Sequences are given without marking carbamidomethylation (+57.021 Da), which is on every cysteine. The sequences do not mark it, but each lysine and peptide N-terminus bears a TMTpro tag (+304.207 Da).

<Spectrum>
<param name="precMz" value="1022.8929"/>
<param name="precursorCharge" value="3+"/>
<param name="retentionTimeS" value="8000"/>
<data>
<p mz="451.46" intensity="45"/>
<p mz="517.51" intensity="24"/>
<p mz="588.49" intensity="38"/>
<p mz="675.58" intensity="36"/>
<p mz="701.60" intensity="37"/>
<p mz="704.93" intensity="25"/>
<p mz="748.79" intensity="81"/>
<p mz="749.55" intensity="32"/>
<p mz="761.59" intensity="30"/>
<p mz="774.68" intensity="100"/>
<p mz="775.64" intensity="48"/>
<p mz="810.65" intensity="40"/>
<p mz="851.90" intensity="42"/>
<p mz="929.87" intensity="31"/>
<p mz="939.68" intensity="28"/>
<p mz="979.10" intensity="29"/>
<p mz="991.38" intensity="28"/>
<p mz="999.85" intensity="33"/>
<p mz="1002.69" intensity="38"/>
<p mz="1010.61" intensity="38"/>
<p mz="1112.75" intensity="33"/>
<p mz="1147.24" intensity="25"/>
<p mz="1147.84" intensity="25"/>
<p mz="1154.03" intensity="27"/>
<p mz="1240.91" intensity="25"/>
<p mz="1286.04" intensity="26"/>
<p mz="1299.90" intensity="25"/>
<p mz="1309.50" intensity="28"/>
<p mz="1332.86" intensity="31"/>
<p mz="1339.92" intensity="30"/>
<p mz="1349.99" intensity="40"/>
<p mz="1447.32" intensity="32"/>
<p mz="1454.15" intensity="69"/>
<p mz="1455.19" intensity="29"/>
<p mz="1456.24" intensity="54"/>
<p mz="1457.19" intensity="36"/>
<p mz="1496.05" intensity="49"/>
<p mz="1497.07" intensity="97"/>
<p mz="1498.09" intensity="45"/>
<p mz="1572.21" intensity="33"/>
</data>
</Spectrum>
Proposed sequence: AYTAVEGDEVSLLEGEAVEVIHK [high, 90%]
Modifications: only the fixed ones
Chemical formula: C124[13C]14H222N28[15N]4O45
Observed mass: 3065.657 Da
Order taken from the database: A1-V5, G7-V10, S11-E14, G15-V18, E19-V20
Explained peaks:
451.46,y1
810.65,b5
588.49,y2
701.60,y3
929.87,y5
1339.92,b10
761.59,b12-H2O^2
939.68,b6
1286.04,y9
1299.90,b22-H2O^2
704.93,b11-H2O^2

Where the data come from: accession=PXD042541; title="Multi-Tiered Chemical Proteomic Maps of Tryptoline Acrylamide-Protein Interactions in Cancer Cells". This sample is of Homo sapiens origin. Experimental condition: strain: Ramos; material: cells. For digestion, trypsin was used. Fragmentation was carried out by CID. Low-resolution MS/MS; allow 0.5 m/z on fragment masses.